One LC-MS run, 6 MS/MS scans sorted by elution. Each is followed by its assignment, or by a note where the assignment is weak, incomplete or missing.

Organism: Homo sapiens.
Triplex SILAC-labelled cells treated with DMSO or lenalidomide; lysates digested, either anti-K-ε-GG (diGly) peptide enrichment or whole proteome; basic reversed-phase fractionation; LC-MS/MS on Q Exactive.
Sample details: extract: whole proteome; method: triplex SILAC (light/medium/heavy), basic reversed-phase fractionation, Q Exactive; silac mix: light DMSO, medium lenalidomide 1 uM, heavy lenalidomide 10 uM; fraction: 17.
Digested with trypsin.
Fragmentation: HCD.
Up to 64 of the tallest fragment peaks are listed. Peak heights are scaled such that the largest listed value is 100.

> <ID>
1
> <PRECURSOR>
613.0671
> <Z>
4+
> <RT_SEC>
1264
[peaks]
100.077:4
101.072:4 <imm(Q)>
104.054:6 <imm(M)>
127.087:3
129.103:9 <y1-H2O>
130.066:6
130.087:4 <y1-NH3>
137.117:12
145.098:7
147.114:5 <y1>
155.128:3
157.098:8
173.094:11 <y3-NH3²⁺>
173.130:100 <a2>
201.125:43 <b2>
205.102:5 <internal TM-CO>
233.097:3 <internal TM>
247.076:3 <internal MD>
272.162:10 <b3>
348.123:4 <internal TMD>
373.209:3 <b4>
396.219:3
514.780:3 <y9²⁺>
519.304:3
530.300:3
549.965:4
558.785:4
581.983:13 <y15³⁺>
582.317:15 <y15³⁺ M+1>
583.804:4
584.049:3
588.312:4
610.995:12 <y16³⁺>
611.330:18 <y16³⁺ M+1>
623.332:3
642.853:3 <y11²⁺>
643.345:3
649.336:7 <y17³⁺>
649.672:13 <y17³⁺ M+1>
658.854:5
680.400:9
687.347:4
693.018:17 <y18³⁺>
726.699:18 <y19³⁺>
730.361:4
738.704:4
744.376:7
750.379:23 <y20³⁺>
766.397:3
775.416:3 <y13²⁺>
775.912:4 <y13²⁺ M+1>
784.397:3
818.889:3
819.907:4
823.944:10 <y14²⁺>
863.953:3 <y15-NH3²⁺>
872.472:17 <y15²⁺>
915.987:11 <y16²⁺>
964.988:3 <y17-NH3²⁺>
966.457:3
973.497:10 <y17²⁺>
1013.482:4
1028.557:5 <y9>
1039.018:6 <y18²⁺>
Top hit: SLATMDSPPHQKQPQRGEVSQK
P(correct): 0.99

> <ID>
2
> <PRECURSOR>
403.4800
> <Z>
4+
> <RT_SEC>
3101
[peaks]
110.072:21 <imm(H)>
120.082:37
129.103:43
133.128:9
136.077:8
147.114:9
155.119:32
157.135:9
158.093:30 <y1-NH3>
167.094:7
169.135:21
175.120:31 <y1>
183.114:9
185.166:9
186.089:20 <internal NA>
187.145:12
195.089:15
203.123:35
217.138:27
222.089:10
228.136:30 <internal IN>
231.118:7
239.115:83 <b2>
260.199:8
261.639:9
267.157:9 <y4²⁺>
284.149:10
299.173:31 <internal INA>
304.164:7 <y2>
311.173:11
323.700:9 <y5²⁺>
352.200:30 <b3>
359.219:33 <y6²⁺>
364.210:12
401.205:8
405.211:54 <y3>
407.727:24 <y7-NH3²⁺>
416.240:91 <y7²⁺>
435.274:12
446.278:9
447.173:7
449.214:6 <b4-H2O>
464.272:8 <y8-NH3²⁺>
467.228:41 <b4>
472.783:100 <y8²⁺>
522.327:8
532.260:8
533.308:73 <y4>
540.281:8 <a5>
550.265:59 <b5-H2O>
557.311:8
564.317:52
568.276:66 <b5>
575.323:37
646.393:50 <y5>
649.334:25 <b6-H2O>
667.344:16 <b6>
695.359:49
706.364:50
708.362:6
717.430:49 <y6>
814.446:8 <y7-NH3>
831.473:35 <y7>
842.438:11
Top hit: THIDTVINALKTER
P(correct): 0.99

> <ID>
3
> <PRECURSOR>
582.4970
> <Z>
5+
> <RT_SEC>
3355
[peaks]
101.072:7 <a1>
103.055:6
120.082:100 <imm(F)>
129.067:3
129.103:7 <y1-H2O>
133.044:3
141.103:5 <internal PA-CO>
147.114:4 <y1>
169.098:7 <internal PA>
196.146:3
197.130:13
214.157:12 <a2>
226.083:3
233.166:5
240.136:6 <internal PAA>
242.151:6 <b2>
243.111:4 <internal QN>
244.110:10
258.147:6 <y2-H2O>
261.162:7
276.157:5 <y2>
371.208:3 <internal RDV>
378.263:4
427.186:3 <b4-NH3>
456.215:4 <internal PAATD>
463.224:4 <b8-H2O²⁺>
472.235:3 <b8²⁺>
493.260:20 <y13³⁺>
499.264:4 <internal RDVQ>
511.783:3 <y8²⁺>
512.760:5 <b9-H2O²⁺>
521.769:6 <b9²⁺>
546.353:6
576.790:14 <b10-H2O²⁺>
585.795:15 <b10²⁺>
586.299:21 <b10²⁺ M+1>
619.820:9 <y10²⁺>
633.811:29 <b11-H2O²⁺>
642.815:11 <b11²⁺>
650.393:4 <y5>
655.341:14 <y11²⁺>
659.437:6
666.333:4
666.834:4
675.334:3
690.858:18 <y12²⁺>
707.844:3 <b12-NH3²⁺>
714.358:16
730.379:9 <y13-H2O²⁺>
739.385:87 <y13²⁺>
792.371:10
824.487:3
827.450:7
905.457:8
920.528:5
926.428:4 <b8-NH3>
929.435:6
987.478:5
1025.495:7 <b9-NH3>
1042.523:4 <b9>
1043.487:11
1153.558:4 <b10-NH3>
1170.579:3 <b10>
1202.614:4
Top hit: QISDVERDVQNFPAATDEKDKFVEK
P(correct): 0.99

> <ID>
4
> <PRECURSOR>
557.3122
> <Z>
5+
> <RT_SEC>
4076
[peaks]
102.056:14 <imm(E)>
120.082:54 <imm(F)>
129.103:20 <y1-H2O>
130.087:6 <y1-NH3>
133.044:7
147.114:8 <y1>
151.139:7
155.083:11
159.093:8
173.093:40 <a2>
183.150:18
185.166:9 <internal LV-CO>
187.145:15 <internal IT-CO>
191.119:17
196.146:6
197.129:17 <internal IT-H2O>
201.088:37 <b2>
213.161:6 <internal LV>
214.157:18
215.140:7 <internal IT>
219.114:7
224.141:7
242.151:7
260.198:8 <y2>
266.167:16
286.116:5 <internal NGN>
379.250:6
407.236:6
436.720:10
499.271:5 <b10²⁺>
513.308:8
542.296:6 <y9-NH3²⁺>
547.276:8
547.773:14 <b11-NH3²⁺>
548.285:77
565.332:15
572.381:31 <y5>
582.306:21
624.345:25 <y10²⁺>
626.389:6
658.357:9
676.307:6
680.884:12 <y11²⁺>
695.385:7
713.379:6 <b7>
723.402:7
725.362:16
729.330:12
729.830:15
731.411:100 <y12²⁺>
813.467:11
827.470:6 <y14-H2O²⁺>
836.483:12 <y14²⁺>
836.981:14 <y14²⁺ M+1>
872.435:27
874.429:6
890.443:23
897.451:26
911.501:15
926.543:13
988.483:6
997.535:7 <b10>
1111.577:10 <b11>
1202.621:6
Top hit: AEN[Deamidated]GKLVINGNPITIFQERDPSKIK
P(correct): 0.80
Close rivals: AENGKLVIN[Deamidated]GNPITIFQERDPSKIK (prob. 0.05)

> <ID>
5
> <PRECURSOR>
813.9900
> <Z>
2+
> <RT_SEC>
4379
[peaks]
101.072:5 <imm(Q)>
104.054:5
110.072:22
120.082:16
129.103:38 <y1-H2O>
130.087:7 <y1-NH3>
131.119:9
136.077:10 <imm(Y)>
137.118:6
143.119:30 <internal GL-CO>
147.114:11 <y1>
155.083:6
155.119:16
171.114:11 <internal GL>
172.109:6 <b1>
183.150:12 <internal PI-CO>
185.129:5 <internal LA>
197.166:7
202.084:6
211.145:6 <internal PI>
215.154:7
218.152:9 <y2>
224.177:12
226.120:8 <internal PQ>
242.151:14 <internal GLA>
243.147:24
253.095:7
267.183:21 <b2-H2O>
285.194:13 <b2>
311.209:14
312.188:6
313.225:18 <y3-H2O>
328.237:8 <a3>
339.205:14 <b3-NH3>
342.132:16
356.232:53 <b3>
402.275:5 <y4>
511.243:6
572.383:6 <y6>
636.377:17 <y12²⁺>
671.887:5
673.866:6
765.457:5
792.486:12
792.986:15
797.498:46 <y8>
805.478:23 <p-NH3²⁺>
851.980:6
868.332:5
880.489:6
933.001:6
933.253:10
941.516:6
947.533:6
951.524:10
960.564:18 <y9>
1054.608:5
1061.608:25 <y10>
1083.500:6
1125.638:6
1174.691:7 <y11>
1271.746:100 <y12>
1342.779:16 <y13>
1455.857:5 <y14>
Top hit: [Carbamyl]-KLAPITYPQGLALAK
P(correct): 0.99

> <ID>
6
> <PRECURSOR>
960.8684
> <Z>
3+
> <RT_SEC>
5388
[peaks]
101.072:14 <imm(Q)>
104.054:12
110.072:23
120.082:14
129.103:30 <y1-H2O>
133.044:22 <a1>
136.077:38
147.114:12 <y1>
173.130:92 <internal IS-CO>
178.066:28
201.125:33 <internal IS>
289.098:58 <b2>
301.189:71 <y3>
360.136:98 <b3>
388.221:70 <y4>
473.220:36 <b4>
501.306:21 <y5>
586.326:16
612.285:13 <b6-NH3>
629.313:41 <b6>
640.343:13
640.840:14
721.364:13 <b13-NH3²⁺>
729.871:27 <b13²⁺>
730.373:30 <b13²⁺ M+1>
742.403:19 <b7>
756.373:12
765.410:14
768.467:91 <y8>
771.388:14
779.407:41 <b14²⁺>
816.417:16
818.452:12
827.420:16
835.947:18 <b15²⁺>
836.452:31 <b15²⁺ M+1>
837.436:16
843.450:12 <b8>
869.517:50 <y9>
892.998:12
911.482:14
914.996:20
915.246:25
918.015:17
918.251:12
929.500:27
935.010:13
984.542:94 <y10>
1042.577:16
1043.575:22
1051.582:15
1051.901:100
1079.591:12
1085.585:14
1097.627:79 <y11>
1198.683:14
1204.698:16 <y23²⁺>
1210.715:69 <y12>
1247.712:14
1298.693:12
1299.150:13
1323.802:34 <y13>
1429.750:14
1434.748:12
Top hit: C[Carbamidomethyl]QALGVITEKETQVILLDTPGIISPGK
P(correct): 0.99